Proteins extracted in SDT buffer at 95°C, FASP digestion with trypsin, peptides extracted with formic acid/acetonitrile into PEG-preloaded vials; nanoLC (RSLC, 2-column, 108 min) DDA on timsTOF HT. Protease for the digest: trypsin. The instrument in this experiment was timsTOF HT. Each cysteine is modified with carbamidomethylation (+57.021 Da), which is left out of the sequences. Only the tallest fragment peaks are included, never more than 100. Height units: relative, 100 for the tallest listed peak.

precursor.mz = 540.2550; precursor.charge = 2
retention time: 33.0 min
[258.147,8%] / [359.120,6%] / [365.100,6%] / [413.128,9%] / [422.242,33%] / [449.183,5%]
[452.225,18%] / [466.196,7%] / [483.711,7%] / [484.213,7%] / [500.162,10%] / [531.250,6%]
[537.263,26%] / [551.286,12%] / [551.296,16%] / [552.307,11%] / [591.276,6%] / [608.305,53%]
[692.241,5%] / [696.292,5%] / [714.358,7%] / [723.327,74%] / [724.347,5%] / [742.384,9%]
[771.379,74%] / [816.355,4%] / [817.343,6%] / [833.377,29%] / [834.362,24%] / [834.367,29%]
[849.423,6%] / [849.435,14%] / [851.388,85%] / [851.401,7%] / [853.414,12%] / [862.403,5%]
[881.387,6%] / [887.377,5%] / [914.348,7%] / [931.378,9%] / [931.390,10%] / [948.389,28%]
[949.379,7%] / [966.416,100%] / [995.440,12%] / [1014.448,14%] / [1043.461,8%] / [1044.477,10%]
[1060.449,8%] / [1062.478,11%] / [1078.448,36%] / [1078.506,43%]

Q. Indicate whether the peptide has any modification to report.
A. None to report.

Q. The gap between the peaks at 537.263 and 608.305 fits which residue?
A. It works out to 71.042, which fits alanine (A) (residue mass 71.037).

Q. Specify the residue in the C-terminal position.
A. Lysine, written K.

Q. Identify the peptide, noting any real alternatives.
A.
1) LDQDADFQK (prob. 99%)

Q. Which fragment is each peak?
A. y2-NH3 at 258.147 | int. DQD at 359.120 | y3 at 422.242 | y8^2 at 483.711 | y8^2 M+1 at 484.213 | prec-H2O^2 at 531.250 | y4 at 537.263 | y5-NH3 at 591.276 | y5 at 608.305 | y6 at 723.327 | y7-H2O at 833.377 | y7-NH3 at 834.362 | y7 at 851.388 | y8-H2O at 948.389 | y8-NH3 at 949.379 | y8 at 966.416

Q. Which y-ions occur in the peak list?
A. y3, y4, y5, y6, y7 and y8.

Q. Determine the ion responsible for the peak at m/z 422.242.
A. The ion y3 gives the peak at m/z 422.242; it corresponds to the last 3 residues (FQK), charge 1+.

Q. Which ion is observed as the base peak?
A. It is y8 at m/z 966.416: the last 8 residues (DQDADFQK), charge 1+.